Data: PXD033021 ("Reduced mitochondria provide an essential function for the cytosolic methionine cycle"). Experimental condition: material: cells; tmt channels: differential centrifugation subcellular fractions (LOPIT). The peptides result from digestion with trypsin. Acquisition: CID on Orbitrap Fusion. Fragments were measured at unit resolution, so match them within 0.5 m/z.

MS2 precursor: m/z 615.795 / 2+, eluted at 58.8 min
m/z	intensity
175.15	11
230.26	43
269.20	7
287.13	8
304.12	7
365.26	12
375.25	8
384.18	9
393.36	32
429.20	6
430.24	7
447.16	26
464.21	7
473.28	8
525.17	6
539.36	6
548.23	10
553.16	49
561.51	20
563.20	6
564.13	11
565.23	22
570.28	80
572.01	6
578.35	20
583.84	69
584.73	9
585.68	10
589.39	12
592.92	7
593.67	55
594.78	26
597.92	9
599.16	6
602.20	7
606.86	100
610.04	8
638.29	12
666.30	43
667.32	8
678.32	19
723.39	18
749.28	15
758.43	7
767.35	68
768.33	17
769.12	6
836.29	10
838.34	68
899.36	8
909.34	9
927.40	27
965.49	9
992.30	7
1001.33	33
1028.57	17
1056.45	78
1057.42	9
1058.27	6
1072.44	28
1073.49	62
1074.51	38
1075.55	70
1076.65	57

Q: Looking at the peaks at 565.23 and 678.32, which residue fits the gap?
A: The gap equals 113.09 and corresponds to leucine or isoleucine (L/I), which has a residue mass of 113.08.

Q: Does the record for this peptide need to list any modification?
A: Yes; a TMT 6/10/11-plex tag on the N-terminus, carbamidomethylation on C2 and carbamidomethylation on C5.

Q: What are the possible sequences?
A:
* [TMT6plex]-YC[Carbamidomethyl]LTC[Carbamidomethyl]ER, probability 99%

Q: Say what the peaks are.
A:
175.15: y1
287.13: y2-NH3
304.12: y2
365.26: a1
393.36: b1
447.16: y3-NH3
464.21: y3
525.17: a2
548.23: y4-NH3
553.16: b2
565.23: y4
606.86: parent-H2O^2
638.29: a3
666.30: b3
667.32: b3 13C
678.32: y5
749.28: b4-H2O
767.35: b4
768.33: b4 13C
838.34: y6
899.36: a5
909.34: b5-H2O
927.40: b5
1056.45: b6
1057.42: b6 13C

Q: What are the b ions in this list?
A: b1, b2, b3, b4, b5 and b6.

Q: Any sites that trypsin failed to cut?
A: Missed cleavages: none.

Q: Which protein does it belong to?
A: Uncharacterized protein (PAPYR_3268, A0ABQ8UTD4), residues 369 to 375.